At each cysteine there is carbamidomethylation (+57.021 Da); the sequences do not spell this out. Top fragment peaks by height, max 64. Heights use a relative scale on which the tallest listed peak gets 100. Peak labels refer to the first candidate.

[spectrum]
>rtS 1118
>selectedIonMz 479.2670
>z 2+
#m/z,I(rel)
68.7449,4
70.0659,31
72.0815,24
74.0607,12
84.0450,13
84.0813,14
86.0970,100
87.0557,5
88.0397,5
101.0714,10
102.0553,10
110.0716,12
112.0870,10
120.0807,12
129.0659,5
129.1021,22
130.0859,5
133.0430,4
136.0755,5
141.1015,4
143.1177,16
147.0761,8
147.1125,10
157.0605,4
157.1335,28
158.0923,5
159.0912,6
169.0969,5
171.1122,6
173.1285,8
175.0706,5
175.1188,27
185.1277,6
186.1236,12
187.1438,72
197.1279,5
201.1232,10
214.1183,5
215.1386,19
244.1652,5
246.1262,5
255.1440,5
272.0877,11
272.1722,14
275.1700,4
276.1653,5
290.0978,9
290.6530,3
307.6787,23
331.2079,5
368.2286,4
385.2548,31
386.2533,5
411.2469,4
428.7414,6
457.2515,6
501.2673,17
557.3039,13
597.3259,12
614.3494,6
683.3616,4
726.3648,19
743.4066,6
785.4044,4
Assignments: 175.1188: y1, 272.1722: y2, 614.3494: y4, 307.6787: y4^2, 428.7414: y6^2, 215.1386: b2, 158.0923: y1-NH3, 255.1440: y2-NH3, 411.2469: y3-NH3, 597.3259: y4-NH3, 726.3648: y5-NH3, 197.1279: b2-H2O, 74.0607: a1, 187.1438: a2, 70.0659: imm(P), 84.0450: imm(E-H2O), 86.0970: imm(L/I), 102.0553: imm(E), 112.0870: imm(R-NH3), 159.0912: imm(W)
Rank 1: TLEWRPR (99%)
Elemental formula: C43H68N14O11
Share of listed intensity explained: 51%
Cleavages seen: 5 of 6
Protein: Endoglin (ENG, P17813)
Organism: Homo sapiens
Measured neutral mass: 956.519 Da
Order taken from the database: W4-R5

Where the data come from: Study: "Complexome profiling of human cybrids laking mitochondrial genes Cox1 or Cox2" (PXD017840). Taxonomy: Homo sapiens. Sample details: run type: fraction series; strain: 143B osteosarcoma-derived cybrid; genotype: lacking mitochondrial MT-CO1 (Cox1); extract: blue-native gel slice, in-gel tryptic digest; fraction: 30. The peptides result from digestion with trypsin. MS instrument: Q Exactive | fragmentation: HCD.